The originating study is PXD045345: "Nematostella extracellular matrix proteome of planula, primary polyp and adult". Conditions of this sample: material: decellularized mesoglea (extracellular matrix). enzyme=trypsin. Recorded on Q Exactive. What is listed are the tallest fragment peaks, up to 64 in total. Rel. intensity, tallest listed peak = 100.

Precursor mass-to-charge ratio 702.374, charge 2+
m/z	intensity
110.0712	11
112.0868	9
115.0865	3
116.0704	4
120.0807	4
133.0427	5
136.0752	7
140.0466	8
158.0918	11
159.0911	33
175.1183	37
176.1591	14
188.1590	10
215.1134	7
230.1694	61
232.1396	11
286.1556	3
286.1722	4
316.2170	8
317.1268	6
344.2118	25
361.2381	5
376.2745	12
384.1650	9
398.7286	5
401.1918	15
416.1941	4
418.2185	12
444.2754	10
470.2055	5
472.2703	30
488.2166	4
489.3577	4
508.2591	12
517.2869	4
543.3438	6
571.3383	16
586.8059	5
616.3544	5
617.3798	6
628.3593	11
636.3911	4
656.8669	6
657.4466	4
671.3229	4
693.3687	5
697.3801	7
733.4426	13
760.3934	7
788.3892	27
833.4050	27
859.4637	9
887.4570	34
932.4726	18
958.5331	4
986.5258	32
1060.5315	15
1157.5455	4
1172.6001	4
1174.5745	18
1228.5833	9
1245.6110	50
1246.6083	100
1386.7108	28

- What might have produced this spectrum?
  (+229.16)-NQVGC(+57.02)VVWGR
Chance of being right: 99%

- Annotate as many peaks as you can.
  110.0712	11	unknown
112.0868	9	imm. R-NH3
115.0865	3	unknown
116.0704	4	unknown
120.0807	4	unknown
133.0427	5	imm. C(cam)
136.0752	7	unknown
140.0466	8	unknown
158.0918	11	y1-NH3
159.0911	33	imm. W
175.1183	37	y1
176.1591	14	unknown
188.1590	10	unknown
215.1134	7	y2-NH3
230.1694	61	whole tag
232.1396	11	y2
286.1556	3	int. VW
286.1722	4	unknown
316.2170	8	a1
317.1268	6	int. VGC(+57.02)
344.2118	25	b1
361.2381	5	unknown
376.2745	12	unknown
384.1650	9	unknown
398.7286	5	unknown
401.1918	15	y3-NH3
416.1941	4	int. VGC(+57.02)V
418.2185	12	y3
444.2754	10	a2
470.2055	5	unknown
472.2703	30	b2
488.2166	4	unknown
489.3577	4	unknown
508.2591	12	unknown
517.2869	4	y4
543.3438	6	a3
571.3383	16	b3
586.8059	5	unknown
616.3544	5	y5
617.3798	6	unknown
628.3593	11	b4
636.3911	4	unknown
656.8669	6	unknown
657.4466	4	unknown
671.3229	4	unknown
693.3687	5	p-H2O²⁺
697.3801	7	unknown
733.4426	13	unknown
760.3934	7	a5
788.3892	27	b5
833.4050	27	y7
859.4637	9	a6
887.4570	34	b6
932.4726	18	y8
958.5331	4	a7
986.5258	32	b7
1060.5315	15	y9
1157.5455	4	unknown
1172.6001	4	b8
1174.5745	18	unknown
1228.5833	9	unknown
1245.6110	50	unknown
1246.6083	100	unknown
1386.7108	28	unknown

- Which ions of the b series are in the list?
  b1, b2, b3, b4, b5, b6, b7 and b8.